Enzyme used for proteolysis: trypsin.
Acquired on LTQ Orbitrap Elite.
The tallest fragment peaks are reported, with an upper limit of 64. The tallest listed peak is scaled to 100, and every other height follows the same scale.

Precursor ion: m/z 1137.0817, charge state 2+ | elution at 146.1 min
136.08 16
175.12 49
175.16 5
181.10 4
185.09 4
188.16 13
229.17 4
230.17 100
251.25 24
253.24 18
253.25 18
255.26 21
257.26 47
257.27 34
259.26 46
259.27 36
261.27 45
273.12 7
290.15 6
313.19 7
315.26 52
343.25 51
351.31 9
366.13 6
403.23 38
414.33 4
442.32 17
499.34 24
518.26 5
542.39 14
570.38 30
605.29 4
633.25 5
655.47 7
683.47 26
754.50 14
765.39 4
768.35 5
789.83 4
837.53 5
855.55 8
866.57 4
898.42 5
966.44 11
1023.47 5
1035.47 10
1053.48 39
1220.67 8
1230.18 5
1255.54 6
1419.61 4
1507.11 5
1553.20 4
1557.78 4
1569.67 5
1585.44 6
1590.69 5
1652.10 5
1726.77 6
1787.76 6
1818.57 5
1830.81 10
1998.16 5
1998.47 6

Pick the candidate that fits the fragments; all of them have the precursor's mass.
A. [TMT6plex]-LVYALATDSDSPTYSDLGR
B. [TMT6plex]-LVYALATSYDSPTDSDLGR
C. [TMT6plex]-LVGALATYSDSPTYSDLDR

Chosen: C ([TMT6plex]-LVGALATYSDSPTYSDLDR). The matched b and y ions number 3 for A, 3 for B and 18 for C.

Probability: 99%
Marked peaks:
- 230.17: whole tag
- 315.26: a1
- 343.25: b1
- 175.12: y1
- 1053.48: y9
- 403.23: y3
- 570.38: b4
- 683.47: b5
- 499.34: b3
- 442.32: b2
- 136.08: imm Y
- 542.39: a4
- 754.50: b6
- 966.44: y8
- 1035.47: y9-H2O
- 855.55: b7
- 1220.67: b10
- 273.12: y2-NH3
- 655.47: a5
- 313.19: int. GALA
- 1255.54: y11
- 366.13: int. YSD
- 290.15: y2
- 518.26: y4
- 837.53: b7-H2O
- 768.35: y6
- 1590.69: y14
- 185.09: int. SP
- 605.29: y5
- 414.33: a2